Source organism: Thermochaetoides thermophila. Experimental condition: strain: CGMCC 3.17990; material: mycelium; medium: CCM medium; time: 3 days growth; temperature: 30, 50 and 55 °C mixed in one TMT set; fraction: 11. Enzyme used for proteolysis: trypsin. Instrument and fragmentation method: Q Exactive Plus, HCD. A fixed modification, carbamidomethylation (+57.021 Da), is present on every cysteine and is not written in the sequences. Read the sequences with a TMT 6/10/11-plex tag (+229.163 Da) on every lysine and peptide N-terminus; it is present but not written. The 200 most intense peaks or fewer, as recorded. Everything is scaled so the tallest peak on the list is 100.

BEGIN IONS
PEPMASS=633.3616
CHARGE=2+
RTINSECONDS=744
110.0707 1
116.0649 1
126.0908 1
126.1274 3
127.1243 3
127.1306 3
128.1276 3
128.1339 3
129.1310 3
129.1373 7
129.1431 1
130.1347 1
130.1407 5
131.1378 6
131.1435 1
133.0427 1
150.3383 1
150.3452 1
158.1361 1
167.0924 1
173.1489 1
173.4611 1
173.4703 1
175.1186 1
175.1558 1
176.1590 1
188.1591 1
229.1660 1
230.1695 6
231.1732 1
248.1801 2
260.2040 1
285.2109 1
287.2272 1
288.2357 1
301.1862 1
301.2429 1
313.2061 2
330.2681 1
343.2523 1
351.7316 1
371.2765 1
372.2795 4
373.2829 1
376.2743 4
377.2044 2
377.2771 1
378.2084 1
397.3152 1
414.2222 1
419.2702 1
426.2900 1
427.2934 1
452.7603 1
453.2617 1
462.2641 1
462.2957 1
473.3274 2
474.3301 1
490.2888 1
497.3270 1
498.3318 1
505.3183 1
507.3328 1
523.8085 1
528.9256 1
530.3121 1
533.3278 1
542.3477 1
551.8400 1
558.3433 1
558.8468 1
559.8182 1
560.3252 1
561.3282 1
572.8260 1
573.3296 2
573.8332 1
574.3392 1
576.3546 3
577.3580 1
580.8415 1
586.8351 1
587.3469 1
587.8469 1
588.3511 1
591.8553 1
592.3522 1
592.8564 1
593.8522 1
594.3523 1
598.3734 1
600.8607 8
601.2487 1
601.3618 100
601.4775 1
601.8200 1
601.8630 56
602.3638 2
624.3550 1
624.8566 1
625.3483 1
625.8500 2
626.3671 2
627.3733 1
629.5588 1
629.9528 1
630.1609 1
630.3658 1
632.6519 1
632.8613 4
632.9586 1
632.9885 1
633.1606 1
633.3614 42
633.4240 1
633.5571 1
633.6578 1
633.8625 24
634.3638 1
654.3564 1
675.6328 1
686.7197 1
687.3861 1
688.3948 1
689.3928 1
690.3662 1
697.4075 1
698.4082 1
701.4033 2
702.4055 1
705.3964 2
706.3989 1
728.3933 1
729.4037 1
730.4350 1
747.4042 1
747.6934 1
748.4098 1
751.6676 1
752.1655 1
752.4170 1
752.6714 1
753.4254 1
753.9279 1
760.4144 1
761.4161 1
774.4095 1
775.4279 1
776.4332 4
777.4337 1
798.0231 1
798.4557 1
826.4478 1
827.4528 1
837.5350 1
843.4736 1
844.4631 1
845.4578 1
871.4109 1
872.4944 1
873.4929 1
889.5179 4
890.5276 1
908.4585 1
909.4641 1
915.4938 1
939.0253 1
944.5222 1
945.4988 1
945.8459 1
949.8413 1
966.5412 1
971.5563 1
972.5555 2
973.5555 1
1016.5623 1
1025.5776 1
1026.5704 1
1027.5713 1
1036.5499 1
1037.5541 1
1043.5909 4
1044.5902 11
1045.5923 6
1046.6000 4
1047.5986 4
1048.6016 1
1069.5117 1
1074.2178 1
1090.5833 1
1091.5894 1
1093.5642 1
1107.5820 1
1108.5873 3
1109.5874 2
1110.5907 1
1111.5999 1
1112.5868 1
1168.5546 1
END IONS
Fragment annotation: y1 = 376.2743 | y2 = 505.3183 | y3 = 576.3546 | y4 = 705.3964 | y5 = 776.4332 | y6 = 889.5179 | b1 = 377.2044 | b2 = 490.2888 | b3 = 561.3282 | b4 = 690.3662 | y3-H2O = 558.3433 | y4-H2O = 687.3861 | y6-NH3 = 872.4944 | b2-CH4SO = 426.2900 | b3-CH4SO = 497.3270 | b4-CH4SO = 626.3671 | b5-CH4SO = 697.4075 | b6-CH4SO = 826.4478 | a2 = 462.2957 | a3 = 533.3278 | precursor-CH4SO++ = 601.3618 | precursor-H2O++ = 624.3550 | precursor++ = 633.3614 | cleaved tag = 230.1695 | reporter ion = 126.1274 | reporter ion = 127.1243 | reporter ion = 127.1306 | reporter ion = 128.1276 | reporter ion = 128.1339 | reporter ion = 129.1310 | reporter ion = 129.1373 | reporter ion = 129.1431 | reporter ion = 130.1347 | reporter ion = 130.1407 | reporter ion = 131.1378 | reporter ion = 131.1435 | cleaved tag M+1 = 231.1732 | y1 M+1 = 377.2771 | b1 M+1 = 378.2084 | b2-CH4SO M+1 = 427.2934 | b3-CH4SO M+1 = 498.3318 | y3 M+1 = 577.3580 | precursor-CH4SO++ M+1 = 601.8630 | precursor-CH4SO++ M+2 = 602.3638 | precursor-H2O++ M+1 = 624.8566 | b4-CH4SO M+1 = 627.3733 | b5-CH4SO M+1 = 698.4082 | y4 M+1 = 706.3989 | y5 M+1 = 777.4337 | b6-CH4SO M+1 = 827.4528 | y6-NH3 M+1 = 873.4929 | y6 M+1 = 890.5276
Best hit: M(ox)IAEAEK (90%)
Elemental formula: C49[13C]8H98N10[15N]2O17S | Monoisotopic mass: 1264.7103 Da | Precursor error: -1.3 ppm | Share of listed intensity explained: 67% | Bond coverage: 6 of 6 | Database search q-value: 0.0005 | Observed mass: 1264.709 Da